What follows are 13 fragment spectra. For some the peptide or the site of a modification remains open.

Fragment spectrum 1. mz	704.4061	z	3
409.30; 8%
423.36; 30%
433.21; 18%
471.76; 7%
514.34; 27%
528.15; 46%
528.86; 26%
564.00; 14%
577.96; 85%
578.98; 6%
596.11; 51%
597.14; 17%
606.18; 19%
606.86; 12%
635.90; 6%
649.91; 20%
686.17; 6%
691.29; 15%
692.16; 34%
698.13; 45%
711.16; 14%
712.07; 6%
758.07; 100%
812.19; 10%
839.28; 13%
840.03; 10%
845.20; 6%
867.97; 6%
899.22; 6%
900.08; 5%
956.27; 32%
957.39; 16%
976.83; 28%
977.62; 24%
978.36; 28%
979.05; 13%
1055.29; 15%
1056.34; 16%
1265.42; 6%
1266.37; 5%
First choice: no peptide assigned

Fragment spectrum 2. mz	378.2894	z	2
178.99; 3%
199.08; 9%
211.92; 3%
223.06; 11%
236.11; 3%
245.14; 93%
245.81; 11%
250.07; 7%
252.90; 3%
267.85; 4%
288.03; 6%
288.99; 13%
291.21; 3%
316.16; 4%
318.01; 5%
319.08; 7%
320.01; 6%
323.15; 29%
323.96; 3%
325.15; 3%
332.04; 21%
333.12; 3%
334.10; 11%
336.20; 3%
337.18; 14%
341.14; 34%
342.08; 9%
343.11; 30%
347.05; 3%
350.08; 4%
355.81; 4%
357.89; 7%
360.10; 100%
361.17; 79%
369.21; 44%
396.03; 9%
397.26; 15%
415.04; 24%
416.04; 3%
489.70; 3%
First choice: no confident match

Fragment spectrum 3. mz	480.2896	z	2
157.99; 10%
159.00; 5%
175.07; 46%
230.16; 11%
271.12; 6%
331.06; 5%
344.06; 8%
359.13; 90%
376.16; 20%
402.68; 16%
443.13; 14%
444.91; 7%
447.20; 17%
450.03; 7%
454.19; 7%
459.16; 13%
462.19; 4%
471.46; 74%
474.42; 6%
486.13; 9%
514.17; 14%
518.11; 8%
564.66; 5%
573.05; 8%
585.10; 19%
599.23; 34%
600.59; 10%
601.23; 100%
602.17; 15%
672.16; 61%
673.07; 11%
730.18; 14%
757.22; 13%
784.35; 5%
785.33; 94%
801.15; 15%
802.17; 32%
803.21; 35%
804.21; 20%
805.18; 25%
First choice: no confident match

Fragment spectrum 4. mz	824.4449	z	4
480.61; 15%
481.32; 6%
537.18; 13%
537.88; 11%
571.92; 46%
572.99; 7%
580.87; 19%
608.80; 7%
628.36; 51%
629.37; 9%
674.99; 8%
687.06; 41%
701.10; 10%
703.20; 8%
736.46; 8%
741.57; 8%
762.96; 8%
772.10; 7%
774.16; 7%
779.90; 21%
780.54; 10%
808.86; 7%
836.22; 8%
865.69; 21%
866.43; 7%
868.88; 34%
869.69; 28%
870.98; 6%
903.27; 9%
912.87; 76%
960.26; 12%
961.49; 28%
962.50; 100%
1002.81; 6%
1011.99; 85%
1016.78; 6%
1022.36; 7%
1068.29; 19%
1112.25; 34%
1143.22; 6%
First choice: no reliable match

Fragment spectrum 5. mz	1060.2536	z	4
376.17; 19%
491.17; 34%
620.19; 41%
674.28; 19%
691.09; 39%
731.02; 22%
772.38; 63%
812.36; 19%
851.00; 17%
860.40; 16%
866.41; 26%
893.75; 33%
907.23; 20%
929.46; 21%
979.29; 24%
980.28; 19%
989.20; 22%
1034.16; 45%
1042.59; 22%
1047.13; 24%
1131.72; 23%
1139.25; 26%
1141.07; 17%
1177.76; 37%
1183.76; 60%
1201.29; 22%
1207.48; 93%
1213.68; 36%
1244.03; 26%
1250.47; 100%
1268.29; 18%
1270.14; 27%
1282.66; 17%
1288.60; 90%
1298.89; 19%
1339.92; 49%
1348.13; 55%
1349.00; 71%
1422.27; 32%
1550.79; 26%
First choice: no peptide assigned

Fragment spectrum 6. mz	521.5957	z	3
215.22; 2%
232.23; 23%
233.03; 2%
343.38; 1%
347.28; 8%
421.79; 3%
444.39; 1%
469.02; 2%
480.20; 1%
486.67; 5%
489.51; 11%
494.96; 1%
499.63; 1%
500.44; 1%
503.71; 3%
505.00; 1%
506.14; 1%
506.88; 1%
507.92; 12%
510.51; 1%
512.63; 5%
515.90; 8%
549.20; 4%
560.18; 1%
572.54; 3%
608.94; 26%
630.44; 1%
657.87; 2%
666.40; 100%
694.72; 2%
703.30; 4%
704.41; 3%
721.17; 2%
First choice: [TMT6plex]-LTQNRGDSDDGR
ID confidence: 99%
Calculated monoisotopic mass: 1561.7648 Da
Bond coverage: 5 of 11
Stretches of unproven order: L1-Q3, N4-R5, G6-D7, S8-D9, G11-R12
Assigned peaks: 666.40 b(10)++, 608.94 b(9)++, 232.23 y(2), 507.92 b(7)++, 515.90 precursor-H2O+++, 347.28 y(3), 549.20 y(5), 703.30 y(7)-H2O, 572.54 b(3), 421.79 b(5)++

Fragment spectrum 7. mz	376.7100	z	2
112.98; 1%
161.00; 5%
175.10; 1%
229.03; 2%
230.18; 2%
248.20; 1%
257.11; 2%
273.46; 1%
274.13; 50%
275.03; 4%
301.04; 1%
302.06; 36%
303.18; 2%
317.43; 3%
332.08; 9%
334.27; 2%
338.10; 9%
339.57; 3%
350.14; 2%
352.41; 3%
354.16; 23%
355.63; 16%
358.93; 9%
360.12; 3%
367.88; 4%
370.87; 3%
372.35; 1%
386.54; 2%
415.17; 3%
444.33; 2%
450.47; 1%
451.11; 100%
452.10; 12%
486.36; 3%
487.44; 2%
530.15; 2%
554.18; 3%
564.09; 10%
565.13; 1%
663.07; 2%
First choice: no confident match

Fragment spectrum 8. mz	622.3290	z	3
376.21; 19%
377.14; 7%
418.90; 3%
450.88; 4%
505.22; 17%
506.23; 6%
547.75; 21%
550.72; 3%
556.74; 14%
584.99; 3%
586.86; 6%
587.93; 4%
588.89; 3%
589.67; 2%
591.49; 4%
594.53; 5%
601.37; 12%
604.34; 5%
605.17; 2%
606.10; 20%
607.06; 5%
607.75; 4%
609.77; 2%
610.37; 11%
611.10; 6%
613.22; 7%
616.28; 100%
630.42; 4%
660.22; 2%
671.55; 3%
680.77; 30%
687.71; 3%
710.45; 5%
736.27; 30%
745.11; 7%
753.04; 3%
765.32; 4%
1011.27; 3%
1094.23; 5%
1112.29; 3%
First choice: unidentified

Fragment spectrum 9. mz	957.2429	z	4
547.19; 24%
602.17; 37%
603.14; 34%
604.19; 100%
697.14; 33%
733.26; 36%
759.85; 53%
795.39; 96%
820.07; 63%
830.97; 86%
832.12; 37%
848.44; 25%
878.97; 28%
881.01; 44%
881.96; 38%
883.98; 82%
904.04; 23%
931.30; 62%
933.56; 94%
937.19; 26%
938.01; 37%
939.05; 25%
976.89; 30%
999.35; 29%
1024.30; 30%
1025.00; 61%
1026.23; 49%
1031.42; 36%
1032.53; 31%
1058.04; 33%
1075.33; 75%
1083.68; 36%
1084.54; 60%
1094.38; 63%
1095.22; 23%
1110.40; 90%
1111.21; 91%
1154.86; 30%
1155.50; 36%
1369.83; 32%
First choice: [TMT6plex]-NSIGDIDSEK[TMT6plex]GSLSSAEDRGDASTLEEDLK[TMT6plex]
ID confidence: 65%
Assigned peaks: 604.19 y(3), 733.26 y(4), 1031.42 b(8), 1154.86 y(20)++, 878.97 b(13)-H2O++, 904.04 y(14)++

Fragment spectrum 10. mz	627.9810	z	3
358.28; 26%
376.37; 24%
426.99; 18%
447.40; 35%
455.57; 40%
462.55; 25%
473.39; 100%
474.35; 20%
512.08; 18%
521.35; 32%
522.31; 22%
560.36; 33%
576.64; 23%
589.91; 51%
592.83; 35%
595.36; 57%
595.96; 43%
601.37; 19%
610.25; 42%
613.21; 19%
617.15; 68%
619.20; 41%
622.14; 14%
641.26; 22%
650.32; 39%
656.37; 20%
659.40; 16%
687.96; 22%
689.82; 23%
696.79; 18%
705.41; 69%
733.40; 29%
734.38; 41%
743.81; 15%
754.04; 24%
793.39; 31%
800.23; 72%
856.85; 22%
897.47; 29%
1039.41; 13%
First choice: [TMT6plex]-NGSMGS[Phospho]PVNQQPK[TMT6plex]
ID confidence: 70%
Assigned peaks: 473.39 y(2), 705.41 b(11)++, 595.36 precursor-H3PO4+++, 619.20 b(4), 358.28 y(1)-H2O, 376.37 y(1), 754.04 b(12)++, 641.26 b(10)++, 474.35 y(2) isotope, 656.37 b(11)-H3PO4++, 601.37 y(3) or b(4)-H2O, 659.40 b(5)-NH3, 622.14 precursor-H2O+++, 1039.41 b(8)

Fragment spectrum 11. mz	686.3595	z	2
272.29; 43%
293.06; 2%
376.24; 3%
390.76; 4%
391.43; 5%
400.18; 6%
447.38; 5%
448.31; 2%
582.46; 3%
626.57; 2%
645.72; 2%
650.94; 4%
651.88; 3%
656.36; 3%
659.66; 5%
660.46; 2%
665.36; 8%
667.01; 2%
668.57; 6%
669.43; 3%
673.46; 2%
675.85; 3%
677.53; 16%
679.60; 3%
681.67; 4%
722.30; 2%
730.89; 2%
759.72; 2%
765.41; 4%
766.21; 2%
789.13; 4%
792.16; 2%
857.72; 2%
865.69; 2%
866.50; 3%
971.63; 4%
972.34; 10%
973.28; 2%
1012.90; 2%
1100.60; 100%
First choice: no peptide assigned

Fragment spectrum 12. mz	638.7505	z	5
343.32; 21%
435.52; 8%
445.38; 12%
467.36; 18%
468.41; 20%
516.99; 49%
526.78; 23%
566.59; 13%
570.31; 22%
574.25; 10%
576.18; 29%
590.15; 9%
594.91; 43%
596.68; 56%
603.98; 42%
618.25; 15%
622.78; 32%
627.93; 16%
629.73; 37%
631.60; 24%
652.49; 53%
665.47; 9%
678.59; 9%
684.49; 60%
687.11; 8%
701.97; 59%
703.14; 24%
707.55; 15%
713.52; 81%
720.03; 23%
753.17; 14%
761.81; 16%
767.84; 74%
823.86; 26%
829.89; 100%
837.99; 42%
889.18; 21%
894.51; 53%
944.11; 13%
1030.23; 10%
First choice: no confident match

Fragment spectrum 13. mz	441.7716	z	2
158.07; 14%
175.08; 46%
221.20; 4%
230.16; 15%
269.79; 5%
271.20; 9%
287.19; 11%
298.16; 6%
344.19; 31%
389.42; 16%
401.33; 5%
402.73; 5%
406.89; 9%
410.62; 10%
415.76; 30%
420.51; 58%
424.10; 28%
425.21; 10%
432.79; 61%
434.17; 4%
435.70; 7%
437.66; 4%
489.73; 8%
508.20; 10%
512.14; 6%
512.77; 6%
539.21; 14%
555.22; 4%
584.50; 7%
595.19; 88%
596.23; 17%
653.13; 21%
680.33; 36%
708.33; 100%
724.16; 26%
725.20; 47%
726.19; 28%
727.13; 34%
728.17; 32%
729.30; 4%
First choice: [TMT6plex]-GGPPGLR
ID confidence: 70%
Assigned peaks: 708.33 b(6), 595.19 b(5), 432.79 precursor-H2O++, 175.08 y(1), 344.19 b(2), 596.23 y(6), 539.21 y(5), 158.07 y(1)-NH3, 287.19 b(1)

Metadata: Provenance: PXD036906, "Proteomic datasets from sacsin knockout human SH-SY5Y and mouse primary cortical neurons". Taxon: Mus musculus. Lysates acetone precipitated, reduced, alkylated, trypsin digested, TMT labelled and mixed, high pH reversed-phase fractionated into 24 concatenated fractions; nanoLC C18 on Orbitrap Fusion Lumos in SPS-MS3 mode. Protease for the digest: trypsin. Fragmentation technique: CID. Expect fragment mass errors of up to 0.5 m/z.